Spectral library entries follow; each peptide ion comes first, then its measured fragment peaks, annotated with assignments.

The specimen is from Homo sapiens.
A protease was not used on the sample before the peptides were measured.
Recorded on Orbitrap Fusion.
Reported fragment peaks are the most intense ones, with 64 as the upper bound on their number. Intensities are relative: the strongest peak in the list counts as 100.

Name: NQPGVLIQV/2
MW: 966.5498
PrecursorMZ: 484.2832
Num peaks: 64
98.02 3
101.07 27 Q immonium
115.05 6
118.09 17 y1
131.12 3
132.08 32
155.08 18
183.11 25
184.07 4
199.18 7
209.06 10
211.11 3
226.08 25 b2-NH3
226.16 16
227.18 6
228.14 68 y2-H2O
229.12 47 y2-NH3
242.15 12
243.11 42 b2
246.15 15 y2
254.15 80 int PGV
311.17 5
337.19 11
339.24 39
355.23 4 int LIQ
356.19 4
363.13 4
365.18 13
367.23 100 int PGVL
380.16 8 b4-NH3
392.19 4
397.18 7 b4
434.20 6
451.23 6
452.32 15
461.22 4
462.20 13
464.25 3
468.26 4 a5
477.28 4
478.27 8
479.23 19 b5-NH3
480.32 25 int PGVLI
481.28 5
493.24 5
496.25 34 b5
497.34 4
498.30 10
539.36 3
547.29 8
564.31 10
574.30 3
575.28 20
581.34 7 a6
591.33 6 b6-H2O
592.31 28 b6-NH3
594.36 4
608.38 6 int PGVLIQ
609.34 59 b6
611.39 7
679.32 4
705.40 5 b7-NH3
722.42 11 b7
725.46 3 y7
Confidence: 0.99

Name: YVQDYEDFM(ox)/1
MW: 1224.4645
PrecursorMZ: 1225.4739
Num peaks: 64
166.05 81 y1
173.48 62
198.09 7
226.08 20
227.07 24
228.13 18
235.11 8
235.14 100 a2
243.40 6
244.09 72
245.08 13
249.12 15 y2-CH4SO
251.10 30
263.10 13
263.14 51 b2
265.12 7
279.10 39
293.11 48
313.12 80 y2
326.14 7
339.36 6
343.14 7
343.16 29 int VQD
344.12 22
346.14 7
353.19 16
362.14 26
364.15 6 y3-CH4SO
372.12 14
374.13 7 int EDF-H2O
379.16 9
389.15 15
390.13 52 int DYE-H2O
391.20 27 b3
392.15 7 int EDF
407.16 50 int QDY
408.14 84 int DYE
410.14 15 y3-H2O
419.94 7
426.17 8
428.15 14 y3
442.16 13
461.20 12
475.18 14
478.23 13 a4
488.21 15 b4-H2O
491.18 9
501.16 16
506.23 64 b4
518.19 32
519.17 23
521.17 10
523.17 21 int DYED
536.20 30 int QDYE
539.18 13 y4-H2O
571.21 14
590.25 11
608.27 16
624.27 13
633.22 49
634.20 22
641.29 17
651.23 17
750.30 17
Confidence: 0.99

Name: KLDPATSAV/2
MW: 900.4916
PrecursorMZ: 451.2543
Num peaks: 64
118.09 100 y1
129.10 38
130.05 12
131.08 11 int SA-CO
136.08 16
143.12 15
153.07 7
155.12 6
159.08 10 int SA
169.10 16 int PA
171.11 10 y2-H2O
173.48 7
173.49 15
189.12 48 y2
201.09 8
205.10 8
213.09 8 int DP
228.13 7
231.04 17
252.14 16 int PAT-H2O
263.16 8 b5^2+
270.15 21 int PAT
270.19 6
284.12 15 int DPA
321.16 12
326.18 7
331.13 7
339.17 8
339.20 16 b3-H2O
339.69 6
341.23 7
352.19 9
357.21 78 b3
367.16 17
385.17 16 int DPAT
410.21 12
422.21 7
426.24 12
428.22 11 int PATSA
428.25 7
440.25 12
444.25 14
454.27 60 b4
470.28 16
493.29 15
521.28 13
522.27 9
525.23 13
525.30 42 b5
539.30 20
545.30 12 y6
608.34 91 b6-H2O
626.35 21 b6
644.36 12
667.38 10
677.37 40
678.36 9
685.39 14 a7
695.37 93 b7-H2O
713.38 73 b7
756.42 18 a8
766.41 25 b8-H2O
784.42 39 b8
820.39 14
Confidence: 0.99